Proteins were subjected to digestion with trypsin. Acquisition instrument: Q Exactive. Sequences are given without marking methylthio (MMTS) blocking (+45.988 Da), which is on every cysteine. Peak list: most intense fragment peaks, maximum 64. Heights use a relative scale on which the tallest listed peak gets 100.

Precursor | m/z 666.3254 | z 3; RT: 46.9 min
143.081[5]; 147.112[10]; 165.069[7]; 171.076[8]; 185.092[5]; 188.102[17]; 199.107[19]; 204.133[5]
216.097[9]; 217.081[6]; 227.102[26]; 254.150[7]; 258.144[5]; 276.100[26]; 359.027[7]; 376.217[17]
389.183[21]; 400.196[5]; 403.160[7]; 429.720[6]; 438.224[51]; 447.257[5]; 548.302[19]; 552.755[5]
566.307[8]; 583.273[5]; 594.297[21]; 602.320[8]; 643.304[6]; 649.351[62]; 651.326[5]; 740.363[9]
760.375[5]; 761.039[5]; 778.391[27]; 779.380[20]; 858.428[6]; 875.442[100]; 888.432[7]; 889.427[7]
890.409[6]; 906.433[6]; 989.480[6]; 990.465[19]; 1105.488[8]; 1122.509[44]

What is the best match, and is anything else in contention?
  NTQLHGPSATDPETTATQK (99%)

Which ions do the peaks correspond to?
y1 (147.112); internal-PS (185.092); a2 (188.102); internal-PE-CO (199.107); b2 (216.097); internal-TD (217.081); internal-PE (227.102); y2-NH3 (258.144); y3 (376.217); y8 2+ (438.224); y4 (447.257); y5 (548.302); b11-H2O 2+ (552.755); b5 (594.297); y6 (649.351); b6 (651.326); y7-H2O (760.375); y7 (778.391); y8 (875.442); b9-H2O (888.432); b9 (906.433); b10-H2O (989.480); y9 (990.465); b11-NH3 (1105.488); b11 (1122.509)